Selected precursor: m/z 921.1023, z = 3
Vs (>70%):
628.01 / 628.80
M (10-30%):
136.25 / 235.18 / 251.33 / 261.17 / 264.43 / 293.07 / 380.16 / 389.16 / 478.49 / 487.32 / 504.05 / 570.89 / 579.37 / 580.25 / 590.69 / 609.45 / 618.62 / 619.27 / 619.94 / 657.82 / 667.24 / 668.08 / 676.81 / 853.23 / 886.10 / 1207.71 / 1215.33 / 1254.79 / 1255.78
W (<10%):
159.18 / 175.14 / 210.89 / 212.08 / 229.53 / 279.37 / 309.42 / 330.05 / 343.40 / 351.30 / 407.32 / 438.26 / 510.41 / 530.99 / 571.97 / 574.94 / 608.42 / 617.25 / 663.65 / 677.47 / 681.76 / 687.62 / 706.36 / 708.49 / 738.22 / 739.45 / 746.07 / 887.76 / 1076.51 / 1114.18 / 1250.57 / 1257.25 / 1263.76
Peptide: VYSPYQDYYEVVPPNAHEATYVR picked at isotope +1
Confidence: 70%
Next best: VYSPYQ(deam)DYYEVVPPNAHEATYVR [15%]; something unlisted [15%]
Neutral mass: 2760.285 Da (M+1 peak)
Fragment assignments for the leading candidate:
y1: 175.14
y5: 609.45
y7^2: 438.26
y9^2: 530.99
y10^2: 579.37
y11: 1254.79
y11^2: 628.01
y12^2: 677.47
a2: 235.18
y6 or b6: 738.22
immonium Y: 136.25

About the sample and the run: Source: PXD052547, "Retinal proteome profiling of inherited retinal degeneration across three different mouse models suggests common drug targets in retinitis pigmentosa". Taxon: Mus musculus. The sample: material: retina; genotype: RhoP23H/WT heterozygous; health: retinitis pigmentosa model (autosomal dominant). Proteolytic enzyme: trypsin. Fragment spectra were generated by HCD and measured on Orbitrap Fusion Lumos. Fragments were measured at unit resolution, so match them within 0.5 m/z.